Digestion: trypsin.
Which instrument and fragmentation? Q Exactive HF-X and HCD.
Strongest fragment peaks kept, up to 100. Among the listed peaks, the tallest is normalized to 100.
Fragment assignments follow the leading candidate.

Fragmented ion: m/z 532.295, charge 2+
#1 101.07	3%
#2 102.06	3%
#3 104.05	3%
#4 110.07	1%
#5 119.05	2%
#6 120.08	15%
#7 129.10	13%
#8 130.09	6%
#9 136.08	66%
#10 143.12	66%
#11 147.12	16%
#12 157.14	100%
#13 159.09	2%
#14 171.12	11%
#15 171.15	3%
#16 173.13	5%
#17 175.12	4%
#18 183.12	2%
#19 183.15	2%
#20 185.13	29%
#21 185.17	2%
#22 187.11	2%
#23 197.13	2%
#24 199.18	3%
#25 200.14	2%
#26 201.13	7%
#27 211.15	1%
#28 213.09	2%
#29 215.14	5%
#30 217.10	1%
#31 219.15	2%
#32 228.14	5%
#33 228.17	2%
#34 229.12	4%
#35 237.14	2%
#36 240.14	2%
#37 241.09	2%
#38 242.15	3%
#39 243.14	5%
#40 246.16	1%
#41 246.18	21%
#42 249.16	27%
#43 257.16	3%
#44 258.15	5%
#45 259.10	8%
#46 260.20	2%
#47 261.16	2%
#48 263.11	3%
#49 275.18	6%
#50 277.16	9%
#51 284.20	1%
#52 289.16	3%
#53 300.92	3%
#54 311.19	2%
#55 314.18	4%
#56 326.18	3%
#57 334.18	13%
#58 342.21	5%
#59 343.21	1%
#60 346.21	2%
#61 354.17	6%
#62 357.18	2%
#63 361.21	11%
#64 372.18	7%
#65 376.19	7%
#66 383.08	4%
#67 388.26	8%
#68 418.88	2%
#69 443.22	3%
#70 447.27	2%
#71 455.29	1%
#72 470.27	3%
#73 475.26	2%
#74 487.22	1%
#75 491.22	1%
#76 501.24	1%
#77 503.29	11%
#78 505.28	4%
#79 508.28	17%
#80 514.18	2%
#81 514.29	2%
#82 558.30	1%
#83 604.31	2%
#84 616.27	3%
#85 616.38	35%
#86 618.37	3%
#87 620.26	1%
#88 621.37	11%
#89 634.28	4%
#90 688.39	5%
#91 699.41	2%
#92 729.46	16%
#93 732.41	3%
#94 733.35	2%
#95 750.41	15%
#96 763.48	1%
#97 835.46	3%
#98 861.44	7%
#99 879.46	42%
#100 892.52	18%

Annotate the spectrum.
y1 +K at 147.12, y2 +V at 246.18, y3 +D at 361.21, y4 +F at 508.28, y5 +I at 621.37, y5(2+) at 311.19, y6 +E at 750.41, y7 +E at 879.46, b2 +AI at 185.13, b3 +E at 314.18, b4 +E at 443.22, y1-H2O at 129.10, y1-NH3 at 130.09, y2-H2O at 228.17, y3-H2O at 343.21, y6-H2O at 732.41, y7-H2O at 861.44, a2 at 157.14, internal IEE-H2O at 354.17, internal IEE at 372.18, internal IFD at 376.19, internal IFDV at 475.26, imm(E) at 102.06, imm(F) at 120.08

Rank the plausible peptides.
AIEEIFDVK 0.99

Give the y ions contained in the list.
y1, y2, y3, y4, y5, y6 and y7.